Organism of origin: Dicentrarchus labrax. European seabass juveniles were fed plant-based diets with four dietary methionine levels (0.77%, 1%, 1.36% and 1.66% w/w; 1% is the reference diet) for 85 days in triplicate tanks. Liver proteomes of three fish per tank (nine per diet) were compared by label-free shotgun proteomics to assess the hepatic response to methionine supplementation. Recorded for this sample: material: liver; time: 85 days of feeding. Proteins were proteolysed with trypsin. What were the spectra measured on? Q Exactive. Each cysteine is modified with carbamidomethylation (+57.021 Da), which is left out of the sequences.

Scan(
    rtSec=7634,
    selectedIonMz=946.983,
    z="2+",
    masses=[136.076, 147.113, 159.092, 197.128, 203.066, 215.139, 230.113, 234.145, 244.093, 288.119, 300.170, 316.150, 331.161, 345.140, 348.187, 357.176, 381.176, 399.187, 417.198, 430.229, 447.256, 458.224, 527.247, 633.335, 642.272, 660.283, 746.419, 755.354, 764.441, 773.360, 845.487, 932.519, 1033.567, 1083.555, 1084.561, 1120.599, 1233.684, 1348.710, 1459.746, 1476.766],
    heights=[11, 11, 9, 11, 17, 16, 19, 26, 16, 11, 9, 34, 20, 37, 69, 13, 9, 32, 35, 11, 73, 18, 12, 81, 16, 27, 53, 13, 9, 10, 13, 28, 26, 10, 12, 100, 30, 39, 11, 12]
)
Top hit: SDLTQDISTSVLWVNSK (prob. 0.99)
PTMs: none
Theoretical neutral mass: 1891.9527 Da
Explained intensity: 94%
Backbone bonds with an ion: 15 of 16
Observed mass: 1891.951 Da
Ions assigned: {"147.113": "y1", "159.092": "Imm-W", "197.128": "LT-H2O internal", "203.066": "b2", "215.139": "LT internal", "230.113": "TQ internal", "234.145": "y2", "244.093": "QD internal", "300.170": "LW internal", "316.150": "b3", "331.161": "y3-NH3", "345.140": "TQD internal", "348.187": "y3", "357.176": "QDI internal", "399.187": "b4-H2O", "417.198": "b4", "430.229": "y4-NH3", "447.256": "y4", "458.224": "DLTQ internal", "527.247": "b5-H2O", "633.335": "y5", "642.272": "b6-H2O", "660.283": "b6", "746.419": "y6", "755.354": "b7-H2O", "773.360": "b7", "845.487": "y7", "932.519": "y8", "1033.567": "y9", "1120.599": "y10", "1233.684": "y11", "1348.710": "y12", "1459.746": "y13-NH3", "1476.766": "y13"}